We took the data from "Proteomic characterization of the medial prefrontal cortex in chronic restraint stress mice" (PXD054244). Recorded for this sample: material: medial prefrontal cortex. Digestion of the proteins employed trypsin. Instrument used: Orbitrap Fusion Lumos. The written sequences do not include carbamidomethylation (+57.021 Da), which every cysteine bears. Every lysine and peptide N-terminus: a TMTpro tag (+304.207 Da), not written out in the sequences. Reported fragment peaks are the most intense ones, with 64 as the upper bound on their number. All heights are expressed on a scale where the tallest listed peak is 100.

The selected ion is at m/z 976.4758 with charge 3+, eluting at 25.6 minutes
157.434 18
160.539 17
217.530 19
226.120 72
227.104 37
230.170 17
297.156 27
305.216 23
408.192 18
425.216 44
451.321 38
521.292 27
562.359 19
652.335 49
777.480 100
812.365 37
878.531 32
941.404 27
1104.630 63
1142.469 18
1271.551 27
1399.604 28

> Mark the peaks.
451.321 = y1+ +K; 777.480 = y4+ +PTQ; 878.531 = y5+ +T; 1104.630 = y7+ +PE; 521.292 = b2+ +SE; 652.335 = b3+ +M; 812.365 = b4+ +C; 941.404 = b5+ +E; 1142.469 = b7+ +NS; 1399.604 = b9+ +EQ; 562.359 = y2-NH3+; 226.120 = internal QP; 227.104 = internal PE; 297.156 = internal PQA; 425.216 = internal QPQA; 305.216 = tag ion

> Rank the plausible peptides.
SEMCENSEQPQAQPETPTQK
P(correct): 99%
Could also be: none

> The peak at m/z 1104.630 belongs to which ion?
The ion observed at m/z 1104.630 is y7+. It represents the last 7 residues (PETPTQK), charge 1+.

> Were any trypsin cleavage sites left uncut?
No, none.

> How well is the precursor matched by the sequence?
The theoretical value, m/z 976.4717, yields a relative error of +4.2 ppm.

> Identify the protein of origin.
Reticulon-3 (Rtn3, Q9ES97), residues 509 to 528.